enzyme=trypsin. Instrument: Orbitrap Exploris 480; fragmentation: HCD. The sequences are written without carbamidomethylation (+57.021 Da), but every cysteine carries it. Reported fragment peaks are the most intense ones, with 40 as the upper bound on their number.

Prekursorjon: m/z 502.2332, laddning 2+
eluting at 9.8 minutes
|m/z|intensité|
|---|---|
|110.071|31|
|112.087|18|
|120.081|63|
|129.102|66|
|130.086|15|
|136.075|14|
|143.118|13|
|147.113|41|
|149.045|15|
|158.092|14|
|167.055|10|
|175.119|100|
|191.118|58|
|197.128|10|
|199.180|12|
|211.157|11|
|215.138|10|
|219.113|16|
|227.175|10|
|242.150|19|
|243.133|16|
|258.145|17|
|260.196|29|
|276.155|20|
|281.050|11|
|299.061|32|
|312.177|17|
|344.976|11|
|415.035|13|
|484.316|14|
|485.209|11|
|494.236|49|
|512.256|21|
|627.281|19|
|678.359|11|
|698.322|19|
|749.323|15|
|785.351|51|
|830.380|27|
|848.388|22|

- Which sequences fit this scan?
  AFSADAEHR (secure, 99%)

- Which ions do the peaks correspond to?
  y1 at 175.119, y2 at 312.177, y4 at 512.256, y5 at 627.281, y6 at 698.322, y7 at 785.351, b2 at 219.113, y1-17 at 158.092, a2 at 191.118, immonium H at 110.071, immonium R-17 at 112.087, immonium F at 120.081

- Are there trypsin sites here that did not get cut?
  No.

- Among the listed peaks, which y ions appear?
  y1, y2, y4, y5, y6 and y7.